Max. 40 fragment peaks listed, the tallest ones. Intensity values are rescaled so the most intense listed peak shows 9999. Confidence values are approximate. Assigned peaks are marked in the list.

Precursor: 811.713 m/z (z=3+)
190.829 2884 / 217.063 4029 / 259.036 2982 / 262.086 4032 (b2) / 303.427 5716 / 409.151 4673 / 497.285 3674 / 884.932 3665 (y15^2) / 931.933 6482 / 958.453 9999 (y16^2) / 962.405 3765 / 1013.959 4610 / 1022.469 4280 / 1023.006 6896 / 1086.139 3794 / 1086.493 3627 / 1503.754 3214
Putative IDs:
1. M(+15.99)NQQFSSLERDNMLSEMTKK | 60%

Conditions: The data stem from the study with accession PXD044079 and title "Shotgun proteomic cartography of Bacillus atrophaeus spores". The sample analysed here came from Bacillus atrophaeus ATCC 9372. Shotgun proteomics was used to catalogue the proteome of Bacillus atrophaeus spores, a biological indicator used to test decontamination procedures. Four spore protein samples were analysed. The sample: strain: ATCC 9372; material: spores; extract: SDS-PAGE single band, trypsin digest. Proteins were cut into peptides with trypsin. The measurements were made on Q Exactive HF.